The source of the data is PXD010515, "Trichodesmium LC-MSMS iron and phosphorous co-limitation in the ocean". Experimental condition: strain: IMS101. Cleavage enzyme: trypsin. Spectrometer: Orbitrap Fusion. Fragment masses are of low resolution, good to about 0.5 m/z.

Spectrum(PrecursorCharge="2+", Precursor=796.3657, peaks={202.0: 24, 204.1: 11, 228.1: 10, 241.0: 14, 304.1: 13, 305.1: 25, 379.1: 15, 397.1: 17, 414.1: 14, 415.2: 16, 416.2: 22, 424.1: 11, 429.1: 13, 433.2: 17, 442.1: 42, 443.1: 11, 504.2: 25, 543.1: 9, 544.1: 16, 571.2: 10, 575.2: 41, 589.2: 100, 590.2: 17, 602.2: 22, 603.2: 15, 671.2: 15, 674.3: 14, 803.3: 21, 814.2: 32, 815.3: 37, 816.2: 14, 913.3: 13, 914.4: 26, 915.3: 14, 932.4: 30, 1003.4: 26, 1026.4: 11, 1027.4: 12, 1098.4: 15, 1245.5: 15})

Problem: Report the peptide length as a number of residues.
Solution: 15 amino acid residues.

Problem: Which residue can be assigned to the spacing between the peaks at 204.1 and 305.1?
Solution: With a residue mass of 101.0, threonine (T) matches the gap of 101.0.

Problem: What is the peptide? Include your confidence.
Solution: [-17.0265]-QESNFAEEVAAQTGK (99%)

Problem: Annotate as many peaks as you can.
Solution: y2 204.1, b2 241.0, y3 305.1, a4 414.1, y4-H2O 415.2, y4-NH3 416.2, b4-H2O 424.1, y4 433.2, b4 442.1, b4 M+1 443.1, y5 504.2, b5-H2O 571.2, y6 575.2, b5 589.2, b5 M+1 590.2, y7 674.3, y8 803.3, y9-H2O 914.4, y9-H2O M+1 915.3, y9 932.4, y10 1003.4

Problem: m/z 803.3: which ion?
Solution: The ion y8 accounts for m/z 803.3: the last 8 residues (EVAAQTGK), charge 1+.

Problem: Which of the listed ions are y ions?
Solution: y2, y3, y4, y5, y6, y7, y8, y9 and y10.

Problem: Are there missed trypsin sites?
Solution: None.